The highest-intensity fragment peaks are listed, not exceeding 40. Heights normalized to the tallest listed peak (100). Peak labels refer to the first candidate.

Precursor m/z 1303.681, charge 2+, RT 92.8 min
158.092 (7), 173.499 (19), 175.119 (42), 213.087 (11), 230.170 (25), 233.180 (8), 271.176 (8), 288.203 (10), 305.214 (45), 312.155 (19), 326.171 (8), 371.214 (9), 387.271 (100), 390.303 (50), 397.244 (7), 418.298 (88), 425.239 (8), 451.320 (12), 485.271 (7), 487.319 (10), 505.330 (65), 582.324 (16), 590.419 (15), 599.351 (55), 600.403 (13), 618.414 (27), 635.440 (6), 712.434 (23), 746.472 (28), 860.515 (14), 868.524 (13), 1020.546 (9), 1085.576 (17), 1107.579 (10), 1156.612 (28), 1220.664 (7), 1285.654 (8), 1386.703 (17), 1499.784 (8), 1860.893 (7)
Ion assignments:
- 175.119: y1 +R
- 288.203: y2 +L
- 387.271: y3 +V
- 599.351: y5 +PD
- 712.434: y6 +L
- 868.524: y8 +GV
- 1085.576: y10 +GC(cam)
- 1156.612: y11 +A
- 1285.654: y12 +E
- 1386.703: y13 +T
- 1499.784: y14 +L
- 1860.893: y17 +NC(cam)S
- 418.298: b1 +(tmtpro)-L
- 505.330: b2 +S
- 618.414: b3 +L
- 746.472: b4 +Q
- 860.515: b5 +N
- 1020.546: b6 +C(cam)
- 1107.579: b7 +S
- 1220.664: b8 +L
- 158.092: y1-17
- 271.176: y2-17
- 485.271: y4-17
- 582.324: y5-17
- 487.319: b2-18
- 600.403: b3-18
- 390.303: a1
- 590.419: a3
- 213.087: PD internal
- 312.155: PDV internal
- 326.171: LPD internal
- 425.239: VLPD internal
- 305.214: tag ion
Assignment: (tmtpro)-LSLQNC(cam)SLTEAGC(cam)GVLPDVLR
Confidence in the match: very strong
Alternative assignments: nothing close
Modifications: a TMTpro tag on the N-terminus, carbamidomethylation on C6 and carbamidomethylation on C13 | Chemical formula: C104[13C]7H189N29[15N]2O36S2 | Intensity explained: 90% | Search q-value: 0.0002 | From protein: Ribonuclease inhibitor (Rnh1, P29315) | Protein positions: 85-105 | Measured neutral mass: 2605.347 Da | Order not shown by the fragments: G12-C13, G14-V15, P17-D18

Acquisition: Sample origin: Rattus norvegicus. Sample conditions: material: whole brain. Digestion was done with trypsin. Fragment spectra were generated by HCD and measured on Orbitrap Fusion.